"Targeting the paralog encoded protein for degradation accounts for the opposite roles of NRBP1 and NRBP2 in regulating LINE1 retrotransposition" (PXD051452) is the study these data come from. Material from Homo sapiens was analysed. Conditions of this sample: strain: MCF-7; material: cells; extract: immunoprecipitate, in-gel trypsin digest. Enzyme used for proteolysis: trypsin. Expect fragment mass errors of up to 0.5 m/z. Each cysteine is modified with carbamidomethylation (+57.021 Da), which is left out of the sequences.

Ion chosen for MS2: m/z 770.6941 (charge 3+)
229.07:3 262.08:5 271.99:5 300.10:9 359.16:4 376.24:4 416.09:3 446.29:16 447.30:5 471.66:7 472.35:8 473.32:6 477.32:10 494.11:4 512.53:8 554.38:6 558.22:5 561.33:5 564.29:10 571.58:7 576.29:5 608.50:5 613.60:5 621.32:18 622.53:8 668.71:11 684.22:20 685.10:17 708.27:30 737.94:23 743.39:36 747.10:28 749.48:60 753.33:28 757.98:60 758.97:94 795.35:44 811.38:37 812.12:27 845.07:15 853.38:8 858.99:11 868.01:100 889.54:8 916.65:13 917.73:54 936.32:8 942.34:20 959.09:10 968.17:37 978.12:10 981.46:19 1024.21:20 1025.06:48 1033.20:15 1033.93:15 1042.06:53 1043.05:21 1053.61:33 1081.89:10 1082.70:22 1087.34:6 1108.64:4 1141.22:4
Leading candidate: M(ox)GGNTVIEGVNDRAEM(ox)VETQK, 0.99
Calculated mass: 2309.0628 Da
Precursor mass error: -1.0 ppm
Explained intensity: 39%
Protein's organism: Homo sapiens
Neutral mass: 2309.060 Da
Assignments:
229.07 3 ?
262.08 5 b3
271.99 5 ?
300.10 9 ?
359.16 4 ?
376.24 4 ?
416.09 3 ?
446.29 16 y11^3+
447.30 5 ?
471.66 7 ?
472.35 8 ?
473.32 6 ?
477.32 10 b5
494.11 4 ?
512.53 8 ?
554.38 6 y9^2+
558.22 5 b6-H2O
561.33 5 ?
564.29 10 ?
571.58 7 ?
576.29 5 b6
608.50 5 ?
613.60 5 ?
621.32 18 ?
622.53 8 ?
668.71 11 y11^2+
684.22 20 ?
685.10 17 ?
708.27 30 ?
737.94 23 y13-H2O^2+
743.39 36 ?
747.10 28 y13^2+
749.48 60 ?
753.33 28 ?
757.98 60 ?
758.97 94 ?
795.35 44 ?
811.38 37 y14^2+
812.12 27 ?
845.07 15 b16-H2O^2+
853.38 8 ?
858.99 11 y15-H2O^2+
868.01 100 y15^2+
889.54 8 ?
916.65 13 ?
917.73 54 y16^2+
936.32 8 ?
942.34 20 ?
959.09 10 b18-H2O^2+ or y17-H2O^2+
968.17 37 y17^2+ or b18^2+
978.12 10 ?
981.46 19 ?
1024.21 20 ?
1025.06 48 y18^2+
1033.20 15 ?
1033.93 15 ?
1042.06 53 ?
1043.05 21 ?
1053.61 33 y19^2+
1081.89 10 y20^2+
1082.70 22 b20^2+
1087.34 6 ?
1108.64 4 ?
1141.22 4 ?